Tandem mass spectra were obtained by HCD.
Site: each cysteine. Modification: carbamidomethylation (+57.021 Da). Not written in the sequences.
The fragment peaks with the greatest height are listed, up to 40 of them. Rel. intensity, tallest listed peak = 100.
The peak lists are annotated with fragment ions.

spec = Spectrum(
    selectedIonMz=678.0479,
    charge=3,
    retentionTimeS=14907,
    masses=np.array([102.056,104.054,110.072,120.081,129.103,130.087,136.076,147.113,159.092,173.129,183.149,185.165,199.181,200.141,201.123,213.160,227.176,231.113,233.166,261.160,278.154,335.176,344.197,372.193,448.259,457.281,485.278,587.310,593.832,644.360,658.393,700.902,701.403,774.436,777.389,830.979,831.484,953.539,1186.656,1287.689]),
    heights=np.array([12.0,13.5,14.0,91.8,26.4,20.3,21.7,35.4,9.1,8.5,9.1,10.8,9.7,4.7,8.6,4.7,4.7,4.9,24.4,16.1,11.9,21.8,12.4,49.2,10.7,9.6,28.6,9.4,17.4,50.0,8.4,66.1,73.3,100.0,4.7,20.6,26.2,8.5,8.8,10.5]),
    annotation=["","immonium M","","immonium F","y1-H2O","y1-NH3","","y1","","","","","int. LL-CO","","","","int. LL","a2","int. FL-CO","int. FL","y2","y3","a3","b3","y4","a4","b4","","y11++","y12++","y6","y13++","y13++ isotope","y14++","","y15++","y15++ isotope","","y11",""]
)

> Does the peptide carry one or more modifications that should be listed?
Yes, the peptide has cyclisation to pyroglutamate on the N-terminus.

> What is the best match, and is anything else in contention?
[-17.0265]-QFLLFLTGSDRIPILGMK (prob. 99%)

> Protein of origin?
Probable E3 ubiquitin-protein ligase HERC4 (HERC4, Q5GLZ8), residues 986 to 1003.

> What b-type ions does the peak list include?
b3 and b4.

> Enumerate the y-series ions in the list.
y1, y2, y3, y4, y6, y11, y12, y13, y14 and y15.